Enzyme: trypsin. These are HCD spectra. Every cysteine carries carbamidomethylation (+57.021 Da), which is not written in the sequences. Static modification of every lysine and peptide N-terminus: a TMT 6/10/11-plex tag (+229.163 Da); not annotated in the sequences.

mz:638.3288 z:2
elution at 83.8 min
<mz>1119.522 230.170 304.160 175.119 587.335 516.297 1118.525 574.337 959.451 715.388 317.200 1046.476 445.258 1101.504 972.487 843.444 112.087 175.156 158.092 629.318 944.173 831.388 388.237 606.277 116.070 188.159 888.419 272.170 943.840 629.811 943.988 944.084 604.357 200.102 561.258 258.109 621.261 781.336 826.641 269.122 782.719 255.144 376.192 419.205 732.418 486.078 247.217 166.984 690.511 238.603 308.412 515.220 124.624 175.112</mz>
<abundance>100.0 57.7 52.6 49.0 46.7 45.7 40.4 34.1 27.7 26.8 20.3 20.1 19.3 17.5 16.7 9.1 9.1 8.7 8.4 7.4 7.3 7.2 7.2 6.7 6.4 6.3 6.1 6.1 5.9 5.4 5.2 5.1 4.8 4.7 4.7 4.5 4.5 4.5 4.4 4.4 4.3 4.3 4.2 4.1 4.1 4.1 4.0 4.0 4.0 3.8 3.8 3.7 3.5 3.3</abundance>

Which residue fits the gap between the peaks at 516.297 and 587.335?
The residue matching the gap of 71.038 is alanine (A), residue mass 71.037.

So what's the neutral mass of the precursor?
Using (m/z − 1.00728) × 2, the mass is 1274.643 Da.

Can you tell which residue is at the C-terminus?
Arginine, i.e. R.

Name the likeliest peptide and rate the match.
1. SAGAAQQEER | 99%

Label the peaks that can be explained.
immonium R-NH3 at 112.087 | y1-NH3 at 158.092 | y1 at 175.119 | int(AQ) at 200.102 | tag ion at 230.170 | int(QE) at 258.109 | y2 at 304.160 | b1 at 317.200 | b2 at 388.237 | b3 at 445.258 | b4 at 516.297 | y4 at 561.258 | b5 at 587.335 | parent-H2O 2+ at 629.318 | parent-NH3 2+ at 629.811 | b6 at 715.388 | y7 at 831.388 | b7 at 843.444 | y8 at 888.419 | y9 at 959.451 | b8 at 972.487

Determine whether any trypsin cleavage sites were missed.
There are none.

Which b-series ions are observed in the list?
b1, b2, b3, b4, b5, b6, b7 and b8.

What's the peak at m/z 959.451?
That peak, m/z 959.451, is y9: the last 9 residues (AGAAQQEER), charge 1+.